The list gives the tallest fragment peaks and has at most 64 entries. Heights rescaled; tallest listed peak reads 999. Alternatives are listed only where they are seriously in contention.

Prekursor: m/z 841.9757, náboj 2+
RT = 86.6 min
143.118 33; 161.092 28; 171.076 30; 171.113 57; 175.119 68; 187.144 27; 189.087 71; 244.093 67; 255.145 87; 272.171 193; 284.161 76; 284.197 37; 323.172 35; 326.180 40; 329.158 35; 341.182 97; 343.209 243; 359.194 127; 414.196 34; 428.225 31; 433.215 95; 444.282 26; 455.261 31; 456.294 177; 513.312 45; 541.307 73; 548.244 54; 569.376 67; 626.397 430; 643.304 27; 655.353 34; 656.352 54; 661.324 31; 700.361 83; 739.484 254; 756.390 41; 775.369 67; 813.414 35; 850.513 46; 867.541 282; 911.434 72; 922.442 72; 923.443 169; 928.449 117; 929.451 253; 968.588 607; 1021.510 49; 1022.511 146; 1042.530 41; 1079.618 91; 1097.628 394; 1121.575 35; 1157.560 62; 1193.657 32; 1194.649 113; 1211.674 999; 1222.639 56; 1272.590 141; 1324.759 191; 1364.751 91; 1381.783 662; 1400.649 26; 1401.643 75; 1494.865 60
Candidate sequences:
  STIGLNETQLGIIAPR, 0.99
Share of listed intensity explained: 73%
Bonds covered: 14 of 15
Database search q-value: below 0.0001
From protein: Enoyl-CoA delta isomerase 1, mitochondrial (g.27778, A0A1B6EQM4)
Residues the ladder does not order: S1-T2
Ions assigned: 143.118 = int(IG-CO) | 161.092 = a2 | 171.076 = b2-H2O | 171.113 = int(IG) | 175.119 = y1 | 189.087 = b2 | 244.093 = int(NE) | 255.145 = y2-NH3 | 272.171 = y2 | 284.161 = b3-H2O | 284.197 = int(IGL) | 326.180 = y3-NH3 | 341.182 = b4-H2O | 343.209 = y3 | 359.194 = b4 | 414.196 = int(GLNE) | 456.294 = y4 | 569.376 = y5 | 626.397 = y6 | 739.484 = y7 | 850.513 = y8-NH3 | 867.541 = y8 | 968.588 = y9 | 1079.618 = y10-H2O | 1097.628 = y10 | 1193.657 = y11-H2O | 1194.649 = y11-NH3 | 1211.674 = y11 | 1324.759 = y12 | 1364.751 = y13-NH3 | 1381.783 = y13 | 1494.865 = y14

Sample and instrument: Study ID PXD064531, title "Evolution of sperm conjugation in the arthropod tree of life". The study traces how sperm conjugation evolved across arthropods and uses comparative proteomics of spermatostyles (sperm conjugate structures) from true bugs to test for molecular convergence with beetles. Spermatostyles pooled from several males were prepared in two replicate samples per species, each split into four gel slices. Sample details: organism: Cuerna striata; material: spermatostyles (pooled from several males); extract: SDS-PAGE gel slice, in-gel tryptic digest; fraction: gel slice 4. Cleavage enzyme: trypsin. MS instrument: Orbitrap Fusion Lumos.